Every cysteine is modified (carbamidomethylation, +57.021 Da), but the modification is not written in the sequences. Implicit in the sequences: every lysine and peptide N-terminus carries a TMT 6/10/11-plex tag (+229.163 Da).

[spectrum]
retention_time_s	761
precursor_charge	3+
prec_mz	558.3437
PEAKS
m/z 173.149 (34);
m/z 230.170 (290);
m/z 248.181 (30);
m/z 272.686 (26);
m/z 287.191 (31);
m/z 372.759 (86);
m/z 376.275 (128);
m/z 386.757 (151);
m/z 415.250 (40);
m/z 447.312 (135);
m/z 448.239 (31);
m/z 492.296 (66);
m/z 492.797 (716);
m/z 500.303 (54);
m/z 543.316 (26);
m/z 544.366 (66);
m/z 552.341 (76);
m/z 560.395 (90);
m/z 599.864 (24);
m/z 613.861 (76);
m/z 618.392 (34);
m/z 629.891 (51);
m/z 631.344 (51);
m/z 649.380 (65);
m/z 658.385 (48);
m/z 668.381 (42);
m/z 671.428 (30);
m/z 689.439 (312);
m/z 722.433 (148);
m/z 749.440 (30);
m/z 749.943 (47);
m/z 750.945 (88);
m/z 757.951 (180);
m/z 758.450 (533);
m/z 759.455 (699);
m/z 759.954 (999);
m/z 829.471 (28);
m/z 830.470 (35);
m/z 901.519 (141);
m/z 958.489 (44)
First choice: GQKPDELAK (very high)
Calculated monoisotopic mass: 1672.0128 Da
Intensity explained: 40%
Bonds covered: 7 of 8
Neutral mass: 1672.009 Da
Residues the ladder does not order: P4-D5
Annotation:
y(1) 376.275
y(2) 447.312
y(3) 560.395
y(4) 689.439
y(6) 901.519
y(7)(2+) 629.891
b(1) 287.191
b(2) 415.250
b(3)(2+) 386.757
b(5)(2+) 492.797
b(7)(2+) 613.861
b(8)(2+) 649.380
y(4)-H2O 671.428
p-H2O(3+) 552.341
intact tag 230.170

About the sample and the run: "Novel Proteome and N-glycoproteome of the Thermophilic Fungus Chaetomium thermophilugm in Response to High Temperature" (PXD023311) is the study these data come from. Biological source: Thermochaetoides thermophila. Conditions of this sample: strain: CGMCC 3.17990; material: mycelium; medium: CCM medium; time: 3 days growth; temperature: 30, 50 and 55 °C mixed in one TMT set; fraction: 1. Proteolysis: trypsin. Note that the data were acquired on Q Exactive Plus with HCD fragmentation.